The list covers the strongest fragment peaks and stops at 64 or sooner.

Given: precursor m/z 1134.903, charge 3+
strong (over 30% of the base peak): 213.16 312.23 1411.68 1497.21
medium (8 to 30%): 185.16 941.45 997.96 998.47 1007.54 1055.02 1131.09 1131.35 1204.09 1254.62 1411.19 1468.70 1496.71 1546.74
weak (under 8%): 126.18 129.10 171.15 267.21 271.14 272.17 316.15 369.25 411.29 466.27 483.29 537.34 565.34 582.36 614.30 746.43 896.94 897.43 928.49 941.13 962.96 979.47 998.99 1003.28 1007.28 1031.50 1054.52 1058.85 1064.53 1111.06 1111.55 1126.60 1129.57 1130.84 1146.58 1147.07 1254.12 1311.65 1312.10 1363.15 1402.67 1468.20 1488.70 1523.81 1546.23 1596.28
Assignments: a2 (185.16) | b2 (213.16) | int. VGN (271.14) | b3 (312.23) | int. LVVG (369.25) | b4 (411.29) | b6-NH3 (565.34) | b6 (582.36) | y10 2+ (614.30) | y16 2+ (896.94) | y16 2+ isotope (897.43) | y7 (928.49) | y18 2+ (997.96) | y18 2+ isotope (998.47) | y19 2+ (1054.52) | y19 2+ isotope (1055.02) | y20 2+ (1111.06) | b11 (1111.55) | y21 2+ (1146.58) | y23 2+ (1254.12) | y23 2+ isotope (1254.62) | y26-NH3 2+ (1402.67) | y26 2+ (1411.19) | y27 2+ (1468.20) | y28 2+ (1496.71) | y29 2+ (1546.23)
Peptide matches:
1. VLVVGNPCNTNALIAMHNASGVPSDRFFAMTR (prob. 0.90)
Intensity explained: 38% | Bond coverage: 13 of 31 | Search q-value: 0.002 | Protein: Malate dehydrogenase (mdh, B2UKY5) | Location: 126-157 | Neutral mass: 3401.687 Da | Residues the ladder does not order: V1-L2, P7-N9, T10-N11, A15-M16, H17-V22, P23-D25, R26-R32

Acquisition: The material is from Akkermansia muciniphila ATCC BAA-835. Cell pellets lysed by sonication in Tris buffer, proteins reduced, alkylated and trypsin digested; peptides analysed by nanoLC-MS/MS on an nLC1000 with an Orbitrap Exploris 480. Enzyme used for proteolysis: trypsin. Instrument and fragmentation method: Orbitrap Exploris 480, HCD.